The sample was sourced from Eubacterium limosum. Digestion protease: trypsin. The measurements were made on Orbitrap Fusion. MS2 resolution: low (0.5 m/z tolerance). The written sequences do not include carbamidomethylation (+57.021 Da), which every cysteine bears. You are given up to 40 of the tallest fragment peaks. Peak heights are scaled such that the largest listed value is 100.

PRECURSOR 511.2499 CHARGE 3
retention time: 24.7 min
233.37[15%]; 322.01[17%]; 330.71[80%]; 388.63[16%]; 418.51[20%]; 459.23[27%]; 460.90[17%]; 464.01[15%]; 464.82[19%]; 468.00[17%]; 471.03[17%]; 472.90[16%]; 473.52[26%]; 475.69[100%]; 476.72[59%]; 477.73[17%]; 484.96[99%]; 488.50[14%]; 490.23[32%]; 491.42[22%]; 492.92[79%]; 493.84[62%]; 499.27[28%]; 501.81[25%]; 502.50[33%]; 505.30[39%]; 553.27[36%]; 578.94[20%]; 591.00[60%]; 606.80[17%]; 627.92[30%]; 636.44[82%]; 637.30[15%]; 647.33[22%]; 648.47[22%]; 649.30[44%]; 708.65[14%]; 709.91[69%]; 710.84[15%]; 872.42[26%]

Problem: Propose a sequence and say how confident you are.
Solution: IFDHLMDNKENR
Estimated probability: 99%

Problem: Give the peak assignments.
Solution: 330.71 is y5^2+; 388.63 is y6^2+; 505.30 is parent-H2O^3+; 578.94 is y9^2+; 636.44 is y10^2+; 709.91 is y11^2+; 872.42 is b7